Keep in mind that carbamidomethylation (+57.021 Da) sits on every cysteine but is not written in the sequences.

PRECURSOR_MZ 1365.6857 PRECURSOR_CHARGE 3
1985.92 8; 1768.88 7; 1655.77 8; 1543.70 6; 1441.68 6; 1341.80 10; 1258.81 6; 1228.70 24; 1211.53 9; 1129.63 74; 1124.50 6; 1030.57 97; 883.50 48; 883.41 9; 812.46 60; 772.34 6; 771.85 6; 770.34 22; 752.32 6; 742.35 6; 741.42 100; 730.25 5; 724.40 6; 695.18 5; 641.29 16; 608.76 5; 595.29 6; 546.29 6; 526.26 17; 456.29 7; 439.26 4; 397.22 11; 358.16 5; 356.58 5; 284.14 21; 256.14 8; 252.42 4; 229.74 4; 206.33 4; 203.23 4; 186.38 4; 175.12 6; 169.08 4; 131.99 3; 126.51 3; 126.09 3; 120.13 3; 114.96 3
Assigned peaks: no ion series assigned
Top hit: no confident match

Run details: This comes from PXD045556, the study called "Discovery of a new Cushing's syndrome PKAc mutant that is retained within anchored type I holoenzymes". Species in the dataset: Escherichia coli and Homo sapiens.